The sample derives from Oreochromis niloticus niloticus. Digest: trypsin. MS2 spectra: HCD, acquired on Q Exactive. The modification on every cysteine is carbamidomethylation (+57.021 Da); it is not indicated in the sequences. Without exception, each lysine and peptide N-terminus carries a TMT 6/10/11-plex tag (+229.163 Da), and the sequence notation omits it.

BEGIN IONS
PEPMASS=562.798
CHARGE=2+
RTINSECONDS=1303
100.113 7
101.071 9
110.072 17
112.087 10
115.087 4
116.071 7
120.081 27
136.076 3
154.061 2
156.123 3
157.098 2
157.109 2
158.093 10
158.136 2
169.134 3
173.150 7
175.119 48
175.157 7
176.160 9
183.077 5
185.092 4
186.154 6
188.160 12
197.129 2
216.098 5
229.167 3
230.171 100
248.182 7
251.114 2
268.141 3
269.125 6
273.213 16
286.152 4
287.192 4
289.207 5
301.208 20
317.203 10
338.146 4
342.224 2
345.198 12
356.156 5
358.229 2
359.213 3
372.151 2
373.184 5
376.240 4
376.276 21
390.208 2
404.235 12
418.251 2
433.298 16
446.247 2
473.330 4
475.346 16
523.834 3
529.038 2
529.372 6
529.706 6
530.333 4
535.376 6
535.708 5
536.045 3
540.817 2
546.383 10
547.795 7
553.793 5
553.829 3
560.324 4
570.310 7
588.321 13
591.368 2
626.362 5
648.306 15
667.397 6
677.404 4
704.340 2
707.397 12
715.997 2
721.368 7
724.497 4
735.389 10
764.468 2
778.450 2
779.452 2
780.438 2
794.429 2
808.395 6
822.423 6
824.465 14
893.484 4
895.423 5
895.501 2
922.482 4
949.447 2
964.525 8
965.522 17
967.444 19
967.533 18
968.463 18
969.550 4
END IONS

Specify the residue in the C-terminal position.
That is arginine (R).

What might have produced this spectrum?
SSPSFSQR
Certainty: 0.99
Competing matches: none close

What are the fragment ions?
{"imm. Q": 101.07, "imm. R-NH3": 112.09, "imm. F": 120.08, "y1-H2O": 157.11, "y1-NH3": 158.09, "y1": 175.12, "whole tag": 230.17, "y2-NH3": 286.15, "a1": 289.21, "b1": 317.20, "y3-NH3": 373.18, "a2": 376.24, "y3": 390.21, "b2": 404.24, "precursor-H2O^2+": 553.79, "a4": 560.32, "b4-H2O": 570.31, "b4": 588.32, "y6-NH3": 704.34, "a5": 707.40, "y6": 721.37, "b5": 735.39, "a6": 794.43, "y7": 808.40, "b6": 822.42}

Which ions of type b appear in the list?
b1, b2, b4, b5 and b6.